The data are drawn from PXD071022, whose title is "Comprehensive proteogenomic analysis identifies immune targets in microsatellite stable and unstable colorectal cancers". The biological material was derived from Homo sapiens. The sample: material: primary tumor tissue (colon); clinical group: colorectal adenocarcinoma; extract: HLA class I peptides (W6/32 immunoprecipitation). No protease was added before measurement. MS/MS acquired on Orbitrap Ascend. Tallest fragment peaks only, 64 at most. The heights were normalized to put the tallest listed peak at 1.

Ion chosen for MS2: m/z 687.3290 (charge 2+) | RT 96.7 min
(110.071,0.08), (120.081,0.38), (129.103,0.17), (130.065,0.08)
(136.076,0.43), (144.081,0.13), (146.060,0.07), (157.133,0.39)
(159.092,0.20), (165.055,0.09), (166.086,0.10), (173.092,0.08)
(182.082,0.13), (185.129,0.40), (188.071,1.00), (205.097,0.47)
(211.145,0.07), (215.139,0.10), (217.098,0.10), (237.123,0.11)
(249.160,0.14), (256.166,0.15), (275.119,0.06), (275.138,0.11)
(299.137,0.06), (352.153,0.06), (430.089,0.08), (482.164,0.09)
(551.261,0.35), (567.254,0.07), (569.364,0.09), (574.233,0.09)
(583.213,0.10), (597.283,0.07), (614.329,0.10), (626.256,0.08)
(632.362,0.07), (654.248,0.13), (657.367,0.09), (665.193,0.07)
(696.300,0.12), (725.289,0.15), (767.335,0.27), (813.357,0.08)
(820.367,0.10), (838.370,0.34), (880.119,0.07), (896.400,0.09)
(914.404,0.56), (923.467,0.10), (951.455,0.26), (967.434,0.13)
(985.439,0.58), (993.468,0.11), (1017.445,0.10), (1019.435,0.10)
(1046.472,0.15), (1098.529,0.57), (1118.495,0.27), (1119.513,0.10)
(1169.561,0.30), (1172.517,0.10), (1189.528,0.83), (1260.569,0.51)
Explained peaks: y1 205.097; y8 1017.445; y9 1118.495; y10 1189.528; y11 1260.569; b2 185.129; b3 256.166; b8 838.370; b9 951.455; b10 1098.529; b11 1169.561; b8-H2O 820.367; a2 157.133; internal-AT 173.092; internal-DDNH 482.164; Imm-H 110.071; Imm-F 120.081; Imm-W 159.092
Suggested sequence: IAATDDNHIFAW
Assignment confidence: high
Close rivals: -
Modified residues: none
Formula: C63H88N16O19
Calculated monoisotopic mass: 1372.6412 Da
Precursor error: +1.7 ppm
Matched intensity: 44%
Bond coverage: 8 of 11
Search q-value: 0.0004
Species: Homo sapiens
Residues whose order the peaks leave open: D5-H8